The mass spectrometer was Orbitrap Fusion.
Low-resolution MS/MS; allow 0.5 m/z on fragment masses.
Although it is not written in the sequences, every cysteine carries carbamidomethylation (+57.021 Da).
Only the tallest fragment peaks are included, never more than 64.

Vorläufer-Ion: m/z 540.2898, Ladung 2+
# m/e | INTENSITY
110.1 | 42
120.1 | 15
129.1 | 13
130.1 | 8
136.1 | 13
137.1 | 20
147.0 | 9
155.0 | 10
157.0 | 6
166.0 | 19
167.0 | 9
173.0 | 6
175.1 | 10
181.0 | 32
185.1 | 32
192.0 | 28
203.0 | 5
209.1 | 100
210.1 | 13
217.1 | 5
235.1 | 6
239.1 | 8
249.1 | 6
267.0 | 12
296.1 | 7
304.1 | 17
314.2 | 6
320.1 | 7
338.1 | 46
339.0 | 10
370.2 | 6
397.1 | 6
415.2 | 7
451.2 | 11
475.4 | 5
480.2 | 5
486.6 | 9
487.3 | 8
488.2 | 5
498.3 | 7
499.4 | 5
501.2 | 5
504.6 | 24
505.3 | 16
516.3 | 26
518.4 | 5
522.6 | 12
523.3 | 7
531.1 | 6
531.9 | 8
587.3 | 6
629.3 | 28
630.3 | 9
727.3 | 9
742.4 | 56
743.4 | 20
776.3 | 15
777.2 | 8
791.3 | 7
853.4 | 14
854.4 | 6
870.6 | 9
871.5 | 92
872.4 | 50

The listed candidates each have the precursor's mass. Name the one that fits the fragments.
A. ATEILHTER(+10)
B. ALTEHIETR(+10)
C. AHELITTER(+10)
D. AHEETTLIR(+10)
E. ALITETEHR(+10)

Pick C, AHELITTER(+10). b and y ions matched in the spectrum: 5 for A, 3 for B, 11 for C, 6 for D and 4 for E.

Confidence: 0.99
Annotation:
mz,ion
185.1,y(1) +R(+10)
314.2,y(2) +E
415.2,y(3) +T
516.3,y(4) +T
629.3,y(5) +I
742.4,y(6) +L
871.5,y(7) +E
505.3,y(8)^2 +H
209.1,b(2) +AH
338.1,b(3) +E
451.2,b(4) +L
296.1,y(2)-H2O
397.1,y(3)-H2O
498.3,y(4)-H2O
320.1,b(3)-H2O
181.0,a(2)
110.1,imm. H
630.3,y(5) 13C
743.4,y(6) 13C
872.4,y(7) 13C